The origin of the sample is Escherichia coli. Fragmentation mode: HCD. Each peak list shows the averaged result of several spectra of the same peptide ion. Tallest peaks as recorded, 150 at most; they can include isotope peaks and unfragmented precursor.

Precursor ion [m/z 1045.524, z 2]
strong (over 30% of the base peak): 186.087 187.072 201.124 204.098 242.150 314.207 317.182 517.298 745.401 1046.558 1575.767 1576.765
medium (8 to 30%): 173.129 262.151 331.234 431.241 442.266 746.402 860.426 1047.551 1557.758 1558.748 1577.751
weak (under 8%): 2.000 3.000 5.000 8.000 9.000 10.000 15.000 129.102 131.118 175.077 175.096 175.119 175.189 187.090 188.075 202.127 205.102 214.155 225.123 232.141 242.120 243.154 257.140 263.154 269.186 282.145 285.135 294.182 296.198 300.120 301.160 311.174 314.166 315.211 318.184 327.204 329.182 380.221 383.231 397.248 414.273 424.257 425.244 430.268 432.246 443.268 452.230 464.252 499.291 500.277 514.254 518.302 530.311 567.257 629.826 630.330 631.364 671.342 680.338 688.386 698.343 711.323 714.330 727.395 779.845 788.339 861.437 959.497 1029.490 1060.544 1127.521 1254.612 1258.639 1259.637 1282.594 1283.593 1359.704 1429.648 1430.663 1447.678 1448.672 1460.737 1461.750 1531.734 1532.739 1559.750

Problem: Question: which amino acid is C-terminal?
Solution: Lysine, i.e. K.

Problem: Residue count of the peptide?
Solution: The peptide is 21 residues long.

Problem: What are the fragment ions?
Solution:
- 129.102: y1-H2O
- 294.182: y2
- 327.204: AALA internal
- 431.241: y3
- 432.246: y3+i
- 514.254: PTTVN[+0.9840] internal
- 530.311: y4
- 629.826: y12²⁺
- 630.330: y12²⁺+i
- 631.364: y5
- 688.386: y6
- 727.395: y7-H2O
- 745.401: y7
- 746.402: y7+i
- 860.426: y8
- 861.437: y8+i
- 959.497: y9
- 1060.544: y10
- 1258.639: y12
- 1259.637: y12+i
- 1359.704: y13
- 1460.737: y14
- 1461.750: y14+i
- 1557.758: y15-H2O
- 1558.748: y15-H2O+i
- 1559.750: y15-H2O+2i
- 1575.767: y15
- 1576.765: y15+i
- 1577.751: y15+2i

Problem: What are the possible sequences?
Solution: STAALADTTPTTVN[+0.9840]GGTVHFK 99%

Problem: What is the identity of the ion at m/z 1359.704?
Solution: The signal at m/z 1359.704 is annotated y13: the last 13 residues (TPTTVNGGTVHFK), charge 1+.